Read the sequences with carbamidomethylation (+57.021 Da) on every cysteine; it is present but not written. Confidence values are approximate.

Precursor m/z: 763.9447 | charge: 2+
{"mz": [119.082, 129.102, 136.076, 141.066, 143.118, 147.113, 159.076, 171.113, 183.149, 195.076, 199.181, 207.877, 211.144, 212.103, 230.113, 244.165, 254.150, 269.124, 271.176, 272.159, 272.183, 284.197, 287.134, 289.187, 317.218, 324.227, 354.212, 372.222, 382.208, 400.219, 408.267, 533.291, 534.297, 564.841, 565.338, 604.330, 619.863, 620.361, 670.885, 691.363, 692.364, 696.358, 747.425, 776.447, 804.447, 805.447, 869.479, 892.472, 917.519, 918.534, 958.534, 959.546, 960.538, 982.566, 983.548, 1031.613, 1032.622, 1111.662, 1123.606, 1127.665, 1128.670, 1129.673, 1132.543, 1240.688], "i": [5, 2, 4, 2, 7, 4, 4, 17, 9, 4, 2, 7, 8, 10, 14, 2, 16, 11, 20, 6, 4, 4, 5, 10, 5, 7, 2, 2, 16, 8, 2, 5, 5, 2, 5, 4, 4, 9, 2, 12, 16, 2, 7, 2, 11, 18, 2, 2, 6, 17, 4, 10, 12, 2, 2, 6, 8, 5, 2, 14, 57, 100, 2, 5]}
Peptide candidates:
1. LGTQPIILSASEGLK | high
Modified residues: none; Monoisotopic mass: 1525.8716 Da; Error: +2.2 ppm; Backbone bonds with an ion: 10 of 14; From protein: Acyl-CoA dehydrogenase (RAM_05075, A0A9R0NRW4); Position in protein: 95-109; Measured neutral mass: 1525.875 Da; Residues the ladder does not order: L1-G2, P5-I6, S11-E12, G13-L14
Peak labels:
129.102 y1-H2O
143.118 a2
147.113 y1
171.113 b2
244.165 a3
254.150 b3-H2O
269.124 internal GTQ-H2O
272.159 b3
287.134 internal GTQ
317.218 y3
324.227 internal PII
372.222 a4
382.208 b4-H2O
400.219 b4
533.291 y5
604.330 y6
691.363 y7
804.447 y8
917.519 y9
1127.665 y11

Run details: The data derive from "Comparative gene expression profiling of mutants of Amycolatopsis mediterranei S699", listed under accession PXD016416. Sample source (organism): Amycolatopsis mediterranei S699. The sample: material: cells. Protein cleavage by trypsin. The mass spectrometer used for acquisition was Q Exactive.